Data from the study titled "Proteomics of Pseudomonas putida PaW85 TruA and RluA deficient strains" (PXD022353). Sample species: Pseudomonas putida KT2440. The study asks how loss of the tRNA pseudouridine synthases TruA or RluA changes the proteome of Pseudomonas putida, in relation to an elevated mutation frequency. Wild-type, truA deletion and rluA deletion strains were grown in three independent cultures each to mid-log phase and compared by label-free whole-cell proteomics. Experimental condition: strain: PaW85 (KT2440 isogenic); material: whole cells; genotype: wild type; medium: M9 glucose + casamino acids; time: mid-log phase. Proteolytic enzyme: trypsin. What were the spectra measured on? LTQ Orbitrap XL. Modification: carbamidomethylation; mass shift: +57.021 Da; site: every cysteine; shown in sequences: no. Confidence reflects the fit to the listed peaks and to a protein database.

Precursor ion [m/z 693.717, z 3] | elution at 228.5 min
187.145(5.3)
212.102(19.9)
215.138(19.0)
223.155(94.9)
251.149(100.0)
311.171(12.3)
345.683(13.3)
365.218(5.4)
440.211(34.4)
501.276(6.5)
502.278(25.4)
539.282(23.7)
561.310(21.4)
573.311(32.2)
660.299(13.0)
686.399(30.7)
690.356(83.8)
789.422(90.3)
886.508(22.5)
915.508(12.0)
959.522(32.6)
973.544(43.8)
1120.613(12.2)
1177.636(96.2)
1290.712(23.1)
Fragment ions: 365.218: y3 +FAK, 502.278: y4 +H, 573.311: y5 +A, 686.399: y6 +L, 886.508: y8 +SL, 973.544: y9 +S, 1120.613: y10 +F, 1177.636: y11 +G, 1290.712: y12 +I, 251.149: b2 +HL, 561.310: b5 +PNV, 690.356: b6 +E, 345.683: b6++, 789.422: b7 +V, 959.522: b9 +IG, 223.155: a2, 212.102: int. PN, 311.171: int. PNV, 440.211: int. PNVE, 539.282: int. PNVEV
Interpretation: HLPNVEVIGFSSLLAHFAK
Est. probability: 0.75
Other contenders: HLPNVEVLGFSSLLAHFAK - 0.25
I/L variants: identical fragment masses.
Precursor neutral mass: 2078.129 Da